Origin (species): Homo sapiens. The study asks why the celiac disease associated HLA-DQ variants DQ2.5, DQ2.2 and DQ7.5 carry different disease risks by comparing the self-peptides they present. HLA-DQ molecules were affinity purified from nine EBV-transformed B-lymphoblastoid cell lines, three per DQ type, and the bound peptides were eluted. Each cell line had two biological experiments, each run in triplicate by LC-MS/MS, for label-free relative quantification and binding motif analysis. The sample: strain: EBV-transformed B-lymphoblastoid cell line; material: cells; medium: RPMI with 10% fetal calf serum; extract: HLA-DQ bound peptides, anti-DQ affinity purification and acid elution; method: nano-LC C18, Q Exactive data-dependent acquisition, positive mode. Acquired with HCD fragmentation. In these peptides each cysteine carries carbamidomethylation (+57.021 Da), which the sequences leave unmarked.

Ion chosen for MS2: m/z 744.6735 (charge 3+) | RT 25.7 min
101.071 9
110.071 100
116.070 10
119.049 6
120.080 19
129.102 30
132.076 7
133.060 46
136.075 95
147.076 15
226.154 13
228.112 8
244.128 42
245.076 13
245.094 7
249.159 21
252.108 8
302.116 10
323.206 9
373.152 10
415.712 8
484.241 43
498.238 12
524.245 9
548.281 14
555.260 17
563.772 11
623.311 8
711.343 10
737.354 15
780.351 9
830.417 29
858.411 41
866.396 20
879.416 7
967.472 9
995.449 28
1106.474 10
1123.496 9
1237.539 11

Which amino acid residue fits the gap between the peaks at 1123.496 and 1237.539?
The interval measures 114.043 and matches asparagine (N), residue mass 114.043.

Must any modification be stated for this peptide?
Negative.

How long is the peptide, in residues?
17 residues in total.

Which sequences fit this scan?
YLDRYFHNQEENVRFDS [high, 99%]

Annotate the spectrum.
- immonium H, 110.071
- immonium Y, 136.075
- b6, 858.411
- a6, 830.417
- a2, 249.159
- y7, 866.396
- immonium F, 120.080
- b8(2+), 555.260
- y6, 737.354
- b4, 548.281
- b7(2+), 498.238
- y10, 1237.539
- b5, 711.343
- y9-NH3, 1106.474
- y4, 524.245
- y9, 1123.496
- immonium Q, 101.071
- y5, 623.311
- int(HN), 252.108